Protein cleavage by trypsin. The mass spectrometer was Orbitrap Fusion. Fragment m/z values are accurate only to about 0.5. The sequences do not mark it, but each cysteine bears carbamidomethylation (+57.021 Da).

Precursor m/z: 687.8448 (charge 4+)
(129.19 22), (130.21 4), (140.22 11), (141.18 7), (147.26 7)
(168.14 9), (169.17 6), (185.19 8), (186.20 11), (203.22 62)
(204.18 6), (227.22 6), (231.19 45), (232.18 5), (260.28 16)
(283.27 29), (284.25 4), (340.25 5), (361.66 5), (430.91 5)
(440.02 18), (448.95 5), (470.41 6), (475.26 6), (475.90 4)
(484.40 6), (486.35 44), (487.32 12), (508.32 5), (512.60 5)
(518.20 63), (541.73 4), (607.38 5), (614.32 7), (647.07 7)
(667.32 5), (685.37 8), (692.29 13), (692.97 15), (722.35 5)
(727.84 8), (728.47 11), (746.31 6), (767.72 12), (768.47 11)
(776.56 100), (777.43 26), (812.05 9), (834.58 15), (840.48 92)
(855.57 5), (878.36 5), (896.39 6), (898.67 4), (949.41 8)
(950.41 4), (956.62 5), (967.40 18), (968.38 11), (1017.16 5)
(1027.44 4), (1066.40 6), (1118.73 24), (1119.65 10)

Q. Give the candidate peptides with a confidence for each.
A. TEPGKPGAVDSSAPAGGNQNNNAKPEIK
ID confidence: 99%

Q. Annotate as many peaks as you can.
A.
y1-H2O 129.19
y1 147.26
a2 203.22
b2 231.19
y2 260.28
y4 486.35
y4 M+1 487.32
y15(3+) 518.20
y5 614.32
b7 667.32
y6 685.37
y13(2+) 692.29
y14(2+) 727.84
y15-H2O(2+) 767.72
y15(2+) 776.56
y16(2+) 812.05
y26(3+) 840.48
y17(2+) 855.57
y19(2+) 956.62
y9 1027.44
y23(2+) 1118.73